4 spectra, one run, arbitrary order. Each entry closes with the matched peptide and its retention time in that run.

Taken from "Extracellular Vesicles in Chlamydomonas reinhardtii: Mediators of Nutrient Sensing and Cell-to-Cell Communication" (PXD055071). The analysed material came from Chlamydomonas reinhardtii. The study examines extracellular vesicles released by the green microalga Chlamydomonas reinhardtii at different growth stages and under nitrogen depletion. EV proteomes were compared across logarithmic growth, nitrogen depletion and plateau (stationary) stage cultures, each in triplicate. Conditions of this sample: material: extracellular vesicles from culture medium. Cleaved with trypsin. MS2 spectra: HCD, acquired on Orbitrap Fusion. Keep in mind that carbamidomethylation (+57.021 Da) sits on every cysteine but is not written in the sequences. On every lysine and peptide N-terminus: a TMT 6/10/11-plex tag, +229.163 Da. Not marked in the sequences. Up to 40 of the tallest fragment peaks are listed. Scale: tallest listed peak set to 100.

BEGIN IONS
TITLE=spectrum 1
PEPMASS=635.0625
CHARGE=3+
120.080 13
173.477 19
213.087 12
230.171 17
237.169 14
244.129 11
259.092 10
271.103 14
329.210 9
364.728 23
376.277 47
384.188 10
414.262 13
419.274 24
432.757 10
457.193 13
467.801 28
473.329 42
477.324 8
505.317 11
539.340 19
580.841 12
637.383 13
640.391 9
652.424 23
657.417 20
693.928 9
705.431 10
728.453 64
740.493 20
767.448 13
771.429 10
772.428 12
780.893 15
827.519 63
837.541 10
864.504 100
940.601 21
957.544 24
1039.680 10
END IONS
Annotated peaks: [(213.087, "int PN[+0.9840]"), (230.171, "whole tag"), (244.129, "int ATA"), (376.277, "y1+"), (432.757, "y5++"), (539.340, "y2+"), (652.424, "y3+"), (657.417, "b5+"), (728.453, "b6+"), (767.448, "y4+"), (827.519, "b7+"), (864.504, "y5+"), (940.601, "b8+"), (1039.680, "b9+")]
Peptide matches:
1. ALATAAVIVPN[+0.9840]LYK, probability 99%
Elution time: 34.5 minutes

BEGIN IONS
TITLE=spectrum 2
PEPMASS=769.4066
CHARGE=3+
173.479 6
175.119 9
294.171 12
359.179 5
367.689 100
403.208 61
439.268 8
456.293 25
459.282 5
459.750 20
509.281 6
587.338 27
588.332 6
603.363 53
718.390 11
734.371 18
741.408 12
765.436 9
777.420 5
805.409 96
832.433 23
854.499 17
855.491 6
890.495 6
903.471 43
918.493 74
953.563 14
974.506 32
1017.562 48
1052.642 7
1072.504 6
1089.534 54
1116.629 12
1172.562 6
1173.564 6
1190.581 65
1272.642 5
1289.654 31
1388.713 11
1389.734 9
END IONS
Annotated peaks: [(175.119, "y1+"), (439.268, "y4-NH3+"), (456.293, "y4+"), (459.282, "b2+"), (587.338, "b3+"), (603.363, "y5+"), (718.390, "y6+"), (734.371, "b4+"), (741.408, "b5-CH4SO+"), (805.409, "b5+"), (832.433, "y7+"), (854.499, "b6-CH4SO+"), (890.495, "a6+"), (903.471, "y8+"), (918.493, "b6+"), (953.563, "b7-CH4SO+"), (974.506, "y9+"), (1017.562, "b7+"), (1072.504, "y10-NH3+"), (1089.534, "y10+"), (1116.629, "b8+"), (1172.562, "y11-H2O+"), (1173.564, "y11-NH3+"), (1190.581, "y11+"), (1289.654, "y12+"), (1388.713, "y13+")]
Peptide matches:
1. TQQM[+15.9949]ALVVTN[+0.9840]AANDFPALR, probability 99%
Elution time: 27.5 minutes

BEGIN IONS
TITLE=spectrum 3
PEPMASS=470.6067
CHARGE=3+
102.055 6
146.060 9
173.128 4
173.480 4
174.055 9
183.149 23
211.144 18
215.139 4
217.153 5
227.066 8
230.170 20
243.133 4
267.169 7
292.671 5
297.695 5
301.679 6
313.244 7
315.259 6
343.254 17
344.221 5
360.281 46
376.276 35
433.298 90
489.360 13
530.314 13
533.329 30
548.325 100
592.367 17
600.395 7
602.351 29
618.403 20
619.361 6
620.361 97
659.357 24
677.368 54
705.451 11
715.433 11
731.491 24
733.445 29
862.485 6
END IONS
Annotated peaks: [(102.055, "E immonium"), (215.139, "int LE-CO"), (217.153, "y2++"), (230.170, "whole tag"), (243.133, "int LE"), (315.259, "a1+"), (343.254, "b1+"), (376.276, "y1+"), (433.298, "y2+"), (530.314, "y3-H2O+"), (533.329, "b2+"), (548.325, "y3+"), (592.367, "a3+"), (602.351, "b3-H2O+"), (620.361, "b3+"), (659.357, "y4-H2O+"), (677.368, "y4+"), (705.451, "a4+"), (715.433, "b4-H2O+"), (733.445, "b4+"), (862.485, "b5+")]
Peptide matches:
1. LW[+3.9949]SLEDGK, probability 90%
Elution time: 25.9 minutes

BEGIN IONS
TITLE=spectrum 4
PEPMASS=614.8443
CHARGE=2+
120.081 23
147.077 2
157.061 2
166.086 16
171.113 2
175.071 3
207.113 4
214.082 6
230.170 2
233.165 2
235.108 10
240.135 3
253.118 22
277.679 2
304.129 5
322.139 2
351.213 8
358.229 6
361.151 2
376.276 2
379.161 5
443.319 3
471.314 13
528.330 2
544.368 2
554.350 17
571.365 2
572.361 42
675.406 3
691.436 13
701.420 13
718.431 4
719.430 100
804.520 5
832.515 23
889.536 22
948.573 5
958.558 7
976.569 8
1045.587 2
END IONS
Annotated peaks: [(120.081, "F immonium"), (147.077, "int SS-CO"), (157.061, "int SS-H2O"), (166.086, "y1+"), (171.113, "int IG"), (175.071, "int SS"), (230.170, "whole tag"), (235.108, "y2-H2O+"), (253.118, "y2+"), (322.139, "y3-H2O+"), (358.229, "b2+"), (379.161, "y4-H2O+"), (443.319, "a3+"), (471.314, "b3+"), (544.368, "a4+"), (554.350, "b4-H2O+"), (572.361, "b4+"), (691.436, "a5+"), (701.420, "b5-H2O+"), (719.430, "b5+"), (804.520, "a6+"), (832.515, "b6+"), (889.536, "b7+"), (948.573, "a8+"), (958.558, "b8-H2O+"), (976.569, "b8+"), (1045.587, "b9-H2O+")]
Peptide matches:
1. GAITFIGSSF, probability 99%
Elution time: 33.5 minutes